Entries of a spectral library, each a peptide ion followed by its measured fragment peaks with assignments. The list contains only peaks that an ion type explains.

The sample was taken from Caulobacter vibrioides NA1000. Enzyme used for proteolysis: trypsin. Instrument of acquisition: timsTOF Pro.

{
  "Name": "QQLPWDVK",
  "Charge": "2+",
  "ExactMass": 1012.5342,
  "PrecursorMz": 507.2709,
  "mz_values": [240.095, 246.181, 322.671, 352.198, 353.180, 361.208, 370.207, 399.164, 498.235, 498.265, 512.252, 547.283, 635.330, 644.339, 750.353, 757.424, 850.407, 868.458],
  "intensity_values": [12, 3, 4, 10, 3, 4, 3, 24, 7, 18, 6, 16, 5, 100, 36, 39, 4, 3],
  "ann": ["b2-17", "y2", "y5(2+)", "b3-18", "b3-17", "y3", "b3", "internal PWD", "internal PWDV", "parent-18(2+)", "internal LPWD", "y4", "b5-18", "y5", "b6-18", "y6", "b7-17", "y7-17"]
}
Probability correct: 0.99

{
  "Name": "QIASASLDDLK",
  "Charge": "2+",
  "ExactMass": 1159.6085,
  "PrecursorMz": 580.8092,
  "mz_values": [214.153, 225.121, 260.197, 313.184, 316.151, 375.220, 431.174, 451.236, 453.243, 454.224, 472.232, 490.249, 585.328, 603.335, 690.366, 761.402, 768.385, 848.438, 883.416, 901.458, 919.473, 996.497, 1032.554],
  "intensity_values": [12, 11, 5, 8, 4, 8, 4, 5, 4, 6, 4, 20, 4, 20, 84, 75, 12, 54, 48, 6, 100, 18, 4],
  "ann": ["a2", "b2-17", "y2", "b3", "internal SLD", "y3", "internal SLDD", "y9-18(2+)", "b5-18", "b5-17", "y4-18", "y4", "y5-18", "y5", "y6", "y7", "b8-18", "y8", "b9-18", "y9-18", "y9", "b10-18", "y10"]
}
Probability correct: 0.99

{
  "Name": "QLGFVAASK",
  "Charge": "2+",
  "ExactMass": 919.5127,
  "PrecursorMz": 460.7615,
  "mz_values": [214.155, 234.142, 281.157, 282.143, 304.163, 305.180, 329.180, 358.207, 375.197, 376.216, 417.248, 418.242, 428.230, 429.211, 446.236, 475.286, 527.294, 598.332, 599.307, 622.352, 669.368, 679.375, 792.454],
  "intensity_values": [6, 7, 5, 4, 9, 8, 5, 8, 10, 79, 4, 4, 14, 11, 18, 77, 16, 16, 5, 6, 21, 100, 16],
  "ann": ["a2", "y2", "b3-18", "b3-17", "internal GFV", "y3", "internal VAAS", "y4-18", "internal GFVA", "y4", "internal LGFV", "a4", "b4-18", "b4-17", "b4", "y5", "b5-18", "b6-18", "b6-17", "y6", "b7-18", "y7", "y8"]
}
Probability correct: 0.99

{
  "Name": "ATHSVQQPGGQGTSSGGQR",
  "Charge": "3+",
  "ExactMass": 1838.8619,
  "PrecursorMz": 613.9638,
  "mz_values": [340.162, 368.178, 379.172, 397.180, 417.218, 478.239, 496.249, 498.231, 504.251, 574.775, 575.280, 591.284, 607.955, 608.291, 624.307, 672.818, 692.330, 724.373, 749.353, 752.365, 859.399, 860.381, 877.411, 906.450, 916.414, 917.417, 934.438, 946.431, 963.462, 991.454, 1070.497, 1071.472, 1088.507],
  "intensity_values": [10, 2, 2, 6, 9, 13, 11, 2, 16, 3, 3, 33, 4, 17, 12, 2, 11, 4, 35, 55, 2, 2, 5, 7, 5, 5, 8, 2, 17, 10, 11, 7, 100],
  "ann": ["internal QPGG", "b7-17(2+)", "b4-18", "b4", "y4", "b5-18", "b5", "internal PGGQGT", "y5", "b12(2+)", "b12(2+) 13C", "y6", "parent-18(3+)", "parent-17(3+)", "b6", "y14(2+)", "y7", "a7", "y8", "b7", "y9-18", "y9-17", "y9", "b9", "y10-18", "y10-18 13C", "y10", "b10-17", "b10", "y11", "y12-18", "y12-17", "y12"]
}
Probability correct: 0.99